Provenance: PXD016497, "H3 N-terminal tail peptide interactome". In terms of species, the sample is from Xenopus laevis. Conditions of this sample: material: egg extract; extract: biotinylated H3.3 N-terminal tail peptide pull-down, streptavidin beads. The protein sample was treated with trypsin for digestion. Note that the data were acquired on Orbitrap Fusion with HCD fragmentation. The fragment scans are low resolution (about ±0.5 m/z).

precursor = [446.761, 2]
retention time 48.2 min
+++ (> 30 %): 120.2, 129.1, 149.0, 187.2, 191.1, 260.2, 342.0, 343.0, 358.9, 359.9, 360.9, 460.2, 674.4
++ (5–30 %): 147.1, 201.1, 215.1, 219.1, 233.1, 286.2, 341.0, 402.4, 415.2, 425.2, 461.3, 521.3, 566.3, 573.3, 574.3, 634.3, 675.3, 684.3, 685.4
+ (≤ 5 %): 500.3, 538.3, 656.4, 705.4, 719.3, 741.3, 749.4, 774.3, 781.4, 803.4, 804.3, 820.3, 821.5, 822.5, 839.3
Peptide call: AFTLAELK [99%]
Formula: C42H69N9O12; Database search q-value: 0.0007; Source protein: MGC132396 protein (tbcb.S, Q3KPK1); Organism: Xenopus laevis; Precursor neutral mass: 891.507 Da; Residues the ladder does not order: A5-E6
Labelled peaks:
* 147.1 = y1
* 260.2 = y2
* 460.2 = y4
* 573.3 = y5
* 674.4 = y6
* 821.5 = y7
* 219.1 = b2
* 129.1 = y1-18
* 656.4 = y6-18
* 803.4 = y7-18
* 804.3 = y7-17
* 402.4 = y7-18^2
* 201.1 = b2-18
* 415.2 = b4-18
* 191.1 = a2
* 120.2 = imm F
* 461.3 = y4+i
* 574.3 = y5+i